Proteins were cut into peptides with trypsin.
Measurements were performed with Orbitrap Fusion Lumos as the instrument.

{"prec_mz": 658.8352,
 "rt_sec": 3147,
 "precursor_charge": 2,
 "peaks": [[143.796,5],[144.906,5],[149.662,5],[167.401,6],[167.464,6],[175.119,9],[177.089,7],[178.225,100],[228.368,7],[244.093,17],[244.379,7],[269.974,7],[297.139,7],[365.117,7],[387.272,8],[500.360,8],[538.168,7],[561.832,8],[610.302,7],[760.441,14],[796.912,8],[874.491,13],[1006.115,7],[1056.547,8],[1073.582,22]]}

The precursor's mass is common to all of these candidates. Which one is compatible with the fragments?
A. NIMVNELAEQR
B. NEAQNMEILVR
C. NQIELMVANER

B
b and y ion matches: 1 for A, 7 for B and 1 for C.

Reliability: 0.99
Explained peaks: 1073.582: y9; 244.093: b2; 760.441: y6; 874.491: y7; 175.119: y1; 387.272: y3; 500.360: y4; 1056.547: y9-NH3